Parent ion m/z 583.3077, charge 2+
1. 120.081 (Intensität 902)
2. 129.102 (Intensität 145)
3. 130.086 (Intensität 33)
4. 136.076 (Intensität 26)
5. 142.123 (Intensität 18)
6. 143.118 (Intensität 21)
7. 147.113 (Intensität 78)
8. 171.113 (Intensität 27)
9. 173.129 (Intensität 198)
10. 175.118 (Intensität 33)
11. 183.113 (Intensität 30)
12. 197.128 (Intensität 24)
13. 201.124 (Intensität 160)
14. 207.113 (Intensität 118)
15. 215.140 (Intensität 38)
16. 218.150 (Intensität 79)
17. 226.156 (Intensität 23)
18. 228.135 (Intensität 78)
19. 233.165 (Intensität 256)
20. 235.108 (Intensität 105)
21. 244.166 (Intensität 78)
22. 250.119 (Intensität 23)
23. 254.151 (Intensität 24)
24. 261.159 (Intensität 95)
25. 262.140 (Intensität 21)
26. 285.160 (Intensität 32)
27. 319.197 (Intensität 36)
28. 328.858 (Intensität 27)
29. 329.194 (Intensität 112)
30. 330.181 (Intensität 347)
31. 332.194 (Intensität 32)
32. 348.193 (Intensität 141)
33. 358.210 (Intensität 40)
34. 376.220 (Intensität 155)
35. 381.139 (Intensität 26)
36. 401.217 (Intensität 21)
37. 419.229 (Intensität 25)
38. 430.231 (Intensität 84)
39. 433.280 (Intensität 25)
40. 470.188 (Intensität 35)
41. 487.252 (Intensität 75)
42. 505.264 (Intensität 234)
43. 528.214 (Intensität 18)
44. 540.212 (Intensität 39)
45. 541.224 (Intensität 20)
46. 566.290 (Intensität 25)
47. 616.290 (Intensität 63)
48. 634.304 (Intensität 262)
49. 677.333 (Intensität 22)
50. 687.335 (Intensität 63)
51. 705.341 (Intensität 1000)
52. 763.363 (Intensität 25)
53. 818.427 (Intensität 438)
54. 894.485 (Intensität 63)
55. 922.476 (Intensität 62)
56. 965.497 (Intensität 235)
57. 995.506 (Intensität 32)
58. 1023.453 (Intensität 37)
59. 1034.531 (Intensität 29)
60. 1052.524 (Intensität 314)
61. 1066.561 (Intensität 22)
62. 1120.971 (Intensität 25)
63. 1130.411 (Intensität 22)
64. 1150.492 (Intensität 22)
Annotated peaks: 705.341 is y7; 120.081 is imm(F); 818.427 is y8; 330.181 is b3-18; 1052.524 is y10; 634.304 is y6; 233.165 is FL-28 internal; 965.497 is y9; 505.264 is y5; 173.129 is a2; 201.124 is b2; 376.220 is y4; 129.102 is y1-18; 348.193 is b3; 207.113 is SF-28 internal; 235.108 is SF internal; 261.159 is FL internal; 218.150 is y2; 147.113 is y1; 487.252 is y5-18; 616.290 is y6-18; 687.335 is y7-18; 358.210 is y4-18; 319.197 is y3; 130.086 is y1-17; 183.113 is b2-18; 419.229 is SFLA internal
Match: ISFLAEEGTAK (prob. 99%)
Modifications: none
Precursor error: -1.5 ppm
Matched intensity: 81%
From protein: N-acetylgalactosamine kinase (GALK2, Q01415)
Location: 193-203
Taxon: Homo sapiens

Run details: Organism of origin: Homo sapiens. Fragmentation method: HCD.